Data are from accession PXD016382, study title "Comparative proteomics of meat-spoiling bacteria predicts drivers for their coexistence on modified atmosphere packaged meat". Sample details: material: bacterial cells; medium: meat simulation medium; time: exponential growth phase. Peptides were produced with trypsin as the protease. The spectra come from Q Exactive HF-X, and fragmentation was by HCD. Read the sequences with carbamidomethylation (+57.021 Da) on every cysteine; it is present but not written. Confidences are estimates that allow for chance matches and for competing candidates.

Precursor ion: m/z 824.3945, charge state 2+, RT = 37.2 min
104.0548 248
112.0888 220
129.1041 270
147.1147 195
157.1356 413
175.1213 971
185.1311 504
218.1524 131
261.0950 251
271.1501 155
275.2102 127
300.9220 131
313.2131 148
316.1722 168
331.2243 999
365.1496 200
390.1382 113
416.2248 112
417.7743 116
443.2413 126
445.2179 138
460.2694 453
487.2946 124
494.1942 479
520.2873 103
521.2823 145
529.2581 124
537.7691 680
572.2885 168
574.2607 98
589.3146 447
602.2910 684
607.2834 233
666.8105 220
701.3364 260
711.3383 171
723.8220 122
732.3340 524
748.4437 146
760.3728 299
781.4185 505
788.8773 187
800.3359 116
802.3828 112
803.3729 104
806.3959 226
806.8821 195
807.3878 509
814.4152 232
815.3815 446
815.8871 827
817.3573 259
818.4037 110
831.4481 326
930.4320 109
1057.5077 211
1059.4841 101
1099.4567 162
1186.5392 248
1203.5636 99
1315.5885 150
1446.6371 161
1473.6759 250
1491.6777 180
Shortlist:
1. ALMEENELEEERR - 99%
Modified residues: none
Error: +10.6 ppm
Intensity explained: 69%
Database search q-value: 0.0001
Precursor neutral mass: 1646.774 Da
Annotated peaks:
104.0548 248 Imm-M
112.0888 220 Imm-R-NH3
129.1041 270 none
147.1147 195 none
157.1356 413 a2+
175.1213 971 y1+
185.1311 504 b2+
218.1524 131 none
261.0950 251 internal ME
271.1501 155 none
275.2102 127 none
300.9220 131 none
313.2131 148 y2-H2O+
316.1722 168 b3+
331.2243 999 y2+
365.1496 200 none
390.1382 113 internal MEE
416.2248 112 y6++
417.7743 116 none
443.2413 126 y3-NH3+
445.2179 138 b4+
460.2694 453 y3+
487.2946 124 none
494.1942 479 none
520.2873 103 none
521.2823 145 none
529.2581 124 y8-NH3++
537.7691 680 y8++
572.2885 168 y4-NH3+
574.2607 98 b5+
589.3146 447 y4+
602.2910 684 y9++
607.2834 233 none
666.8105 220 y10++
701.3364 260 y5-NH3+
711.3383 171 none
723.8220 122 y11-NH3++
732.3340 524 y11++
748.4437 146 none
760.3728 299 none
781.4185 505 none
788.8773 187 y12++
800.3359 116 none
802.3828 112 none
803.3729 104 none
806.3959 226 none
806.8821 195 none
807.3878 509 none
814.4152 232 y6-NH3+
815.3815 446 p-H2O++
815.8871 827 p-NH3++
817.3573 259 b7+
818.4037 110 none
831.4481 326 y6+
930.4320 109 b8+
1057.5077 211 y8-NH3+
1059.4841 101 b9+
1099.4567 162 none
1186.5392 248 y9-NH3+
1203.5636 99 y9+
1315.5885 150 y10-NH3+
1446.6371 161 y11-NH3+
1473.6759 250 b12+
1491.6777 180 none